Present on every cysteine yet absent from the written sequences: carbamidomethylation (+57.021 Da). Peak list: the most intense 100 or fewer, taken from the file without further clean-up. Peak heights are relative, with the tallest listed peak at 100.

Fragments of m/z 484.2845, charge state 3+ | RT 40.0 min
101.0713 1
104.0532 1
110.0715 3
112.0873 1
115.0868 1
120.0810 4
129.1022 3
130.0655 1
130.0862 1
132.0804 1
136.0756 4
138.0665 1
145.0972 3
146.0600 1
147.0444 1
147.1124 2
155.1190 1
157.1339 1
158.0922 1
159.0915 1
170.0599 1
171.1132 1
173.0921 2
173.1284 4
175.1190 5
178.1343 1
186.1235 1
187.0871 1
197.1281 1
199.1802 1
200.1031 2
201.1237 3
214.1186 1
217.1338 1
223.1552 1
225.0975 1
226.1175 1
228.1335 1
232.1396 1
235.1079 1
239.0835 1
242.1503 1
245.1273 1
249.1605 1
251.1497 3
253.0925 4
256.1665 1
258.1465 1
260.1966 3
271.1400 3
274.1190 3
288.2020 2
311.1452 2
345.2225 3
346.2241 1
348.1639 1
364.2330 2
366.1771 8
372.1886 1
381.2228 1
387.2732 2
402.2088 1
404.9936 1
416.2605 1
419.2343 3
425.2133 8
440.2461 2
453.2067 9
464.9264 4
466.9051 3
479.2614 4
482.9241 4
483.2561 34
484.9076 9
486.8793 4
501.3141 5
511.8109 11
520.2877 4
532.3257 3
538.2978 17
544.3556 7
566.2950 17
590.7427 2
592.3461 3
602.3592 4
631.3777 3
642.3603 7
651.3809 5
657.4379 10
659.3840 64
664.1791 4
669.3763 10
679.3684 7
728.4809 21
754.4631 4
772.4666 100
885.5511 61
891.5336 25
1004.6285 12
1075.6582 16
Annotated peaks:
y_1+ +R	175.1190
y_2+ +L	288.2020
y_3+ +V	387.2732
y_4+ +N	501.3141
y_5+ +T	602.3592
y_6+ +G	659.3840
y_7+ +I	772.4666
y_8+ +L	885.5511
y_9++ +H	511.8109
y_12++ +SLD	669.3763
b_2+ +LS	201.1237
b_5+ +LDH	566.2950
b_6+ +L	679.3684
y_1-NH3+	158.0922
y_6-NH3+	642.3603
y_7-H2O+	754.4631
a_2+	173.1284
a_5+	538.2978
a_6+	651.3809
IG internal	171.1132
NV-CO internal	186.1235
NV internal	214.1186
HL-CO internal	223.1552
DH-CO internal	225.0975
HL internal	251.1497
DH internal	253.0925
HLI internal	364.2330
LDH internal	366.1771
GTNV internal	372.1886
SLDH internal	453.2067
LDHL internal	479.2614
Imm-H	110.0715
Imm-R-NH3	112.0873
Possible peptides:
- LSLDHLIGTNVLR, very strong
Mods: none | Elemental formula: C64H111N19O19 | Theoretical neutral mass: 1449.8304 Da | Error: +0.9 ppm | Explained intensity: 61% | Cleavages seen: 11 of 12 | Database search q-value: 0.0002 | From protein: NUC153 domain-containing protein (PPAR00522_LOCUS14246, A0A7S0V3K7) | Neutral mass: 1449.832 Da | Order not fixed by the main ion series: L3-D4

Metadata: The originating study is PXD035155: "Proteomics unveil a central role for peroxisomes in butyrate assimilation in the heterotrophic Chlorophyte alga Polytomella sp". Sample origin: Polytomella sp. SAG 198.80. The sample: strain: SAG 198.80; material: cells; medium: HBP medium with butyrate (1 gC/L); time: exponential growth phase. Proteolytic enzyme: trypsin. Instrument = Q Exactive HF.